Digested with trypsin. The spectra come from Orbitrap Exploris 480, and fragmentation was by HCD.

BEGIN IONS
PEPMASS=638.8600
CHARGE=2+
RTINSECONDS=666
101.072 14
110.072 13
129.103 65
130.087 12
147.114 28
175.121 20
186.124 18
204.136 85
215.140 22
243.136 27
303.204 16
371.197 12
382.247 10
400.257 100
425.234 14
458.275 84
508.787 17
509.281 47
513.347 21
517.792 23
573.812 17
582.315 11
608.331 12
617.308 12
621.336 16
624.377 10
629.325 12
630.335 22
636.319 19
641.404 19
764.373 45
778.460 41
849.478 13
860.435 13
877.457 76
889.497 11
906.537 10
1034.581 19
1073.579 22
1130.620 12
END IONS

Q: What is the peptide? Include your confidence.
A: LEQQHQLPVGK
Estimated confidence: very high

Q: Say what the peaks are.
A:
y1	147.11
y2	204.14
y3	303.20
y4	400.26
y5	513.35
y6	641.40
y7	778.46
y9	1034.58
y9^2	517.79
y10^2	582.32
b2	243.14
b3	371.20
b5	636.32
b6	764.37
b7	877.46
b9	1073.58
y1-H2O	129.10
y1-NH3	130.09
y2-H2O	186.12
y4-H2O	382.25
y6-NH3	624.38
y8-NH3	889.50
y9-NH3^2	509.28
b7-NH3	860.44
a2	215.14
imm(Q)	101.07
imm(H)	110.07